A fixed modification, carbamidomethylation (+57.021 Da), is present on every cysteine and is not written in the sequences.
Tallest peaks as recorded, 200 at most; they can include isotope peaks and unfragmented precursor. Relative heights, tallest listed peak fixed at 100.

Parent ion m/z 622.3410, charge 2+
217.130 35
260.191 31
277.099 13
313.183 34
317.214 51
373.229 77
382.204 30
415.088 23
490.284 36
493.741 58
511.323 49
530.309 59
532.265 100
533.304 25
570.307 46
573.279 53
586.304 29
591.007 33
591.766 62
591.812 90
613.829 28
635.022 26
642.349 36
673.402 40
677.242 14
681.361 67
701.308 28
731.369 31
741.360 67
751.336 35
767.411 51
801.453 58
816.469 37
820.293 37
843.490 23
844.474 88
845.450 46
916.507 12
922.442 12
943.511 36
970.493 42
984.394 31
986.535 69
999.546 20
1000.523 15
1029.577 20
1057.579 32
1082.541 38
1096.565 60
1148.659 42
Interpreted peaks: 317.21: y3 +GLK; 844.47: y7; 986.54: y9 +AA; 1057.58: y10 +A; 586.30: b6; 570.31: y11-NH3++; 382.20: b5-H2O; 613.83: parent-NH3++
Suggested sequence: SVAAAWNNLGLK - 0.90
Modified residues: none
Calculated mass: 1242.6721 Da
Mass error: -3.7 ppm
Cleavages seen: 5 of 11
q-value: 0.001
From protein: Endoribonuclease YbeY (ybeY, Q57AA9)
Taxon: Brucella abortus

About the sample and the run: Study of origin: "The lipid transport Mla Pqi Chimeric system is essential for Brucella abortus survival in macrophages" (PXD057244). The material is from Brucella abortus. The sample: material: cell lysate; extract: Strep-tag affinity pull-down of MpcA (MagStrep XT beads). Proteolysis was carried out with trypsin. Mass spectrometer: timsTOF Pro.